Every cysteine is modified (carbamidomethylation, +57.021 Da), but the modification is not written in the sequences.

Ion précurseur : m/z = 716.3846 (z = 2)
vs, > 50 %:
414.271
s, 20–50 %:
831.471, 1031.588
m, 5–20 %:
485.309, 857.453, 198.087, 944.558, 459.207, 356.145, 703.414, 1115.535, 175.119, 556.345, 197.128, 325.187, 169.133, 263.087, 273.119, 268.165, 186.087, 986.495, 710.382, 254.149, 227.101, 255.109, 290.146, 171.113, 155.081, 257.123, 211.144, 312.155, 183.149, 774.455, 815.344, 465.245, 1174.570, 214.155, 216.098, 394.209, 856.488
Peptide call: GSAGQSLGAFAAPGLK
Estimated probability: 99%
Other possibilities: none in contention
Formula: C63H102N18O20; Precursor error: +2.0 ppm; Intensity explained: 62%; Backbone bonds with an ion: 11 of 15; Protein: Glutamate synthase [NADPH] large chain (gltB, Q5LLZ6); Location: 1300-1315; Taxon: Ruegeria pomeroyi; Precursor neutral mass: 1430.755 Da
Peaks accounted for: 414.271 is y(4), 831.471 is y(9), 1031.588 is y(11), 485.309 is y(5), 198.087 is b(3)-H2O, 944.558 is y(10), 703.414 is y(7), 1115.535 is b(13), 556.345 is y(6), 273.119 is b(4), 268.165 is int PGL, 186.087 is int GQ, 255.109 is b(4)-H2O, 171.113 is int LG, 155.081 is int PG, 257.123 is int AGQ, 774.455 is y(8), 216.098 is b(3)

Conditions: Species in the dataset: Alteromonas macleodii and Ruegeria pomeroyi DSS-3. Sample conditions: strain: DSS-3; material: cells; medium: glucose + acetate. Cleavage enzyme: trypsin. Note that the instrument was Orbitrap Fusion.